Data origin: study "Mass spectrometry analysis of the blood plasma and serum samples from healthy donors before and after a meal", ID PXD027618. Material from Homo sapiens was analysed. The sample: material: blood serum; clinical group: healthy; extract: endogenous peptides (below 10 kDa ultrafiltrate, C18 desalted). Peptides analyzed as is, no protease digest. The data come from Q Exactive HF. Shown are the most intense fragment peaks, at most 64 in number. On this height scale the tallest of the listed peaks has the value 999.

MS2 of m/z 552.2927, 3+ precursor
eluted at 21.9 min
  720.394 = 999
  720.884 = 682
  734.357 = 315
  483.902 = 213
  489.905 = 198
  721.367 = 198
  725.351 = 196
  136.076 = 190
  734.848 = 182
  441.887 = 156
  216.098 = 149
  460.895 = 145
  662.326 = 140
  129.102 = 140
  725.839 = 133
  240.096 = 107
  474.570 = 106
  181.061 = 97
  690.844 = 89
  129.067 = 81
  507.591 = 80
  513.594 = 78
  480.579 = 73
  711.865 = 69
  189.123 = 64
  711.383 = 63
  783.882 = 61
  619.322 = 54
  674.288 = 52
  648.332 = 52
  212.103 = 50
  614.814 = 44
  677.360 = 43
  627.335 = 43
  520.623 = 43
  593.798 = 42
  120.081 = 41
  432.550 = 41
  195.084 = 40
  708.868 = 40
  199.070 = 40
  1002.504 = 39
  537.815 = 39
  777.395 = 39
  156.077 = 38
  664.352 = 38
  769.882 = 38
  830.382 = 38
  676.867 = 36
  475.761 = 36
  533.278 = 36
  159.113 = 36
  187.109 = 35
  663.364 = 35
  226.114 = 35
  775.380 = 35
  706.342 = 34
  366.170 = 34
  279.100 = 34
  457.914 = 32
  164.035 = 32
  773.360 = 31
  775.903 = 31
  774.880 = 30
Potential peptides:
- SQPARLPQASPRPYS (probable)
Modified residues: none; Molecular formula: C72H115N23O22; Error: -1.5 ppm; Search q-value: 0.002; From protein: Kalirin (KALRN, O60229); Species: Homo sapiens; Neutral mass: 1653.856 Da
Fragment ions: 136.076 -> immonium Y, 199.070 -> b2-NH3, 216.098 -> b2, 366.170 -> y3, 619.322 -> y5, 627.335 -> y11-H2O++, 663.364 -> y12-NH3++, 706.342 -> y6, 711.383 -> y13-H2O++, 711.865 -> y13-NH3++, 720.394 -> y13++, 775.903 -> y14-NH3++, 777.395 -> y7, 1002.504 -> y9